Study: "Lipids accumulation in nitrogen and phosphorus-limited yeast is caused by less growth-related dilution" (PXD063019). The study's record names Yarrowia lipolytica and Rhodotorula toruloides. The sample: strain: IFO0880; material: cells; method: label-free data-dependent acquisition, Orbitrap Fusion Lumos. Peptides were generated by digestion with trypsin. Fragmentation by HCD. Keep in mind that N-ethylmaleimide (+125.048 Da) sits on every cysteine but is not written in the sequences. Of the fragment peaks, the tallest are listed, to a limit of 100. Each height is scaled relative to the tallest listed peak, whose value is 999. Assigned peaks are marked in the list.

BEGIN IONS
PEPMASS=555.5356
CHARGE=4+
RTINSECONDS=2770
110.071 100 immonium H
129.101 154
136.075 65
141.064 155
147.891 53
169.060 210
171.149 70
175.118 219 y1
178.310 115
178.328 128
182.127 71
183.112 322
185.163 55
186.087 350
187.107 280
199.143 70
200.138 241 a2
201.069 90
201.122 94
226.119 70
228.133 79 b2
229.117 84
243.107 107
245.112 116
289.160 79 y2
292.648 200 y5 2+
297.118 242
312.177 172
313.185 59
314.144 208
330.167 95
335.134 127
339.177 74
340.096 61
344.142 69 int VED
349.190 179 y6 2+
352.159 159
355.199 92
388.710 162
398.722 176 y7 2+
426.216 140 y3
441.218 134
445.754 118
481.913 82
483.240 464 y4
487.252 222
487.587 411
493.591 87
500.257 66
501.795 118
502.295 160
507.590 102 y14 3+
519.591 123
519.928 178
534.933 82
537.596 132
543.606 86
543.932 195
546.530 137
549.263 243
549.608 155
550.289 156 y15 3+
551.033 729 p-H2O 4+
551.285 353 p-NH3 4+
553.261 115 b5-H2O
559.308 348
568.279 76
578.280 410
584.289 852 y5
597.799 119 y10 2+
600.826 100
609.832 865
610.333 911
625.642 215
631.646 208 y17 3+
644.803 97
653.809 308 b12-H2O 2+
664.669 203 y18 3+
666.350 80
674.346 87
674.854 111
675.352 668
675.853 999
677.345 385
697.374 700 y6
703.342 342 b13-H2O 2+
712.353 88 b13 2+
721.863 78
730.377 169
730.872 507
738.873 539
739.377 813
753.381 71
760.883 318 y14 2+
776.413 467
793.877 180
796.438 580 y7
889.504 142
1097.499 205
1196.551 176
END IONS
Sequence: QVVEDKPTGACAVVITGHNR [99%]
Formula: C94H155N29O31S | Mass error: -1.4 ppm | Matched intensity: 31% | Cleavages seen: 12 of 19 | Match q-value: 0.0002 | Neutral mass: 2218.113 Da | Specificity: one end was not made by the enzyme | Stretches of unproven order: Q1-V2, E4-D5, P7-A10, C11-V13